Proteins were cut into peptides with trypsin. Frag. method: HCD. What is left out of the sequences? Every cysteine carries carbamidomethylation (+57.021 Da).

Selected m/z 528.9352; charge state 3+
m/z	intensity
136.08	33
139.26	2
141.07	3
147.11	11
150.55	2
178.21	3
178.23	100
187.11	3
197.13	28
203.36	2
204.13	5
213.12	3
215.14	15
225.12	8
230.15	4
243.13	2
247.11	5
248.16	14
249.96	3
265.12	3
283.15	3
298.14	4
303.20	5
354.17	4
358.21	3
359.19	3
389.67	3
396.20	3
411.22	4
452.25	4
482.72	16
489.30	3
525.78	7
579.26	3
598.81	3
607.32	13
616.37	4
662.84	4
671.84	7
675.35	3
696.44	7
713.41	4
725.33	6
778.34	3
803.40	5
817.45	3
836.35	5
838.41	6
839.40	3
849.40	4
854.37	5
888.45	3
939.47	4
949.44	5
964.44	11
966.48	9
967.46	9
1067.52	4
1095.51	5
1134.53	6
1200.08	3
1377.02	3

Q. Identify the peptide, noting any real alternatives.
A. ELEYFREELQTK
ID confidence: 0.99
Other candidates: none close

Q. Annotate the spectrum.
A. 147.11 y1; 248.16 y2; 489.30 y4; 452.25 y7(2+); 525.78 y8(2+); 607.32 y9(2+); 671.84 y10(2+); 243.13 b2; 838.41 b6; 967.46 b7; 230.15 y2-H2O; 358.21 y3-H2O; 359.19 y3-NH3; 662.84 y10-H2O(2+); 225.12 b2-H2O; 354.17 b3-H2O; 949.44 b7-H2O; 215.14 a2; 136.08 immonium Y

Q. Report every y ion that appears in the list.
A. y1, y2, y4, y7, y8, y9 and y10.

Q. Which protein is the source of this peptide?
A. Nuclear/nucleolar GTPase 2 (NUG2, Q9C923), residues 88 to 99 (not unique: other genes encoding it, 3).